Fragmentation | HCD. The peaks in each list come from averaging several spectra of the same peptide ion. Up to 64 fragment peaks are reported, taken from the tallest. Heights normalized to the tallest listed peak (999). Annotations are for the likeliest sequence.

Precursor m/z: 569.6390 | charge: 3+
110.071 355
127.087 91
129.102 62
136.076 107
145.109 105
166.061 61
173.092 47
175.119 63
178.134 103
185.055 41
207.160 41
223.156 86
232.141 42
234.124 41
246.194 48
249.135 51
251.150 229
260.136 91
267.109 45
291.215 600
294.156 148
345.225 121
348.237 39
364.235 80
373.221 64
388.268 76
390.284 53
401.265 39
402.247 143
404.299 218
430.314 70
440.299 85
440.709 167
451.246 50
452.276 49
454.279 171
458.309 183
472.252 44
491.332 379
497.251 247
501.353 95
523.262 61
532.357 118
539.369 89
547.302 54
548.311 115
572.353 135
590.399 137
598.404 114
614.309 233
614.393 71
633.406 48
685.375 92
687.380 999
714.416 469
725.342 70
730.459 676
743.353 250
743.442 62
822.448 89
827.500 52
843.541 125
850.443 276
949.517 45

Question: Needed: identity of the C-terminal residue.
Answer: It is lysine (K).

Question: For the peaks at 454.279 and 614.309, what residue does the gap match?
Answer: The gap equals 160.030 and corresponds to cysteine (C) with carbamidomethylation, which has a residue mass of 160.031.

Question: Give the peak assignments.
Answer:
- immonium H, 110.071
- immonium Y, 136.076
- tag ion, 145.109
- a1+, 232.141
- b1+, 260.136
- y1+, 291.215
- a2+, 345.225
- b2+, 373.221
- y5++, 440.709
- y2+, 454.279
- a3+, 458.309
- y6++, 497.251
- b8++, 547.302
- y3+, 614.309
- b5+, 714.416
- y4-H2O+, 725.342
- y4+, 743.353
- b6+, 827.500

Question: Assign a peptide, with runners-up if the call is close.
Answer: [+144.1021]-DILLDIHEC[+57.0215]YK[+144.1021]
How sure: firm
Also possible: nothing close

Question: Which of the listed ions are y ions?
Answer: y1, y2, y3, y4, y5 and y6.

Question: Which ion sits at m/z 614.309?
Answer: The peak at m/z 614.309 is the ion y3+, which here means the last 3 residues (CYK), charge 1+.